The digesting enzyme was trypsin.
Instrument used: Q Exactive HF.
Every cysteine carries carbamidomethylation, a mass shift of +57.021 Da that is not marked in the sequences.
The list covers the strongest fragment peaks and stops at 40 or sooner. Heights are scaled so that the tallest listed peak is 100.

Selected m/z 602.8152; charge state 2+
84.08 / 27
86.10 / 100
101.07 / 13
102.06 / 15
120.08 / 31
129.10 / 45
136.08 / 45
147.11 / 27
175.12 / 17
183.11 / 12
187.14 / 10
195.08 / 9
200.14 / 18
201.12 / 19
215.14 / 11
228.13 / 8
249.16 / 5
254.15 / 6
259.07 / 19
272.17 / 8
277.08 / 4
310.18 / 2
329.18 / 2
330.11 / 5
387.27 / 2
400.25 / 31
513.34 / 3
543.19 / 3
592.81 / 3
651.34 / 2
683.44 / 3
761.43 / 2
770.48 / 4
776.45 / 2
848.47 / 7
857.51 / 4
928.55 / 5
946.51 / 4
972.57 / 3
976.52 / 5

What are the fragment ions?
mz,ion
147.11,y1+ +K
400.25,y4+ +PGV
513.34,y5+ +I
683.44,y7+ +GL
770.48,y8+ +S
857.51,y9+ +S
928.55,y10+ +A
277.08,b2+ +EM[Oxidation]
129.10,y1-H2O+
259.07,b2-H2O+
330.11,b3-H2O+
102.06,a1+
254.15,internal PGV
84.08,K-NH3 immonium
86.10,L/I immonium

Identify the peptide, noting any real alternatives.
{"EM[Oxidation]ASSGLIPGVK": "very strong"}

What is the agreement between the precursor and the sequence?
The calculated m/z comes out at 602.8157, for an error of -0.9 ppm.

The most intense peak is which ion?
The peak at m/z 86.10 comes from L/I immonium, that is, the immonium ion of leucine or isoleucine.

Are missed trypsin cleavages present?
None were missed.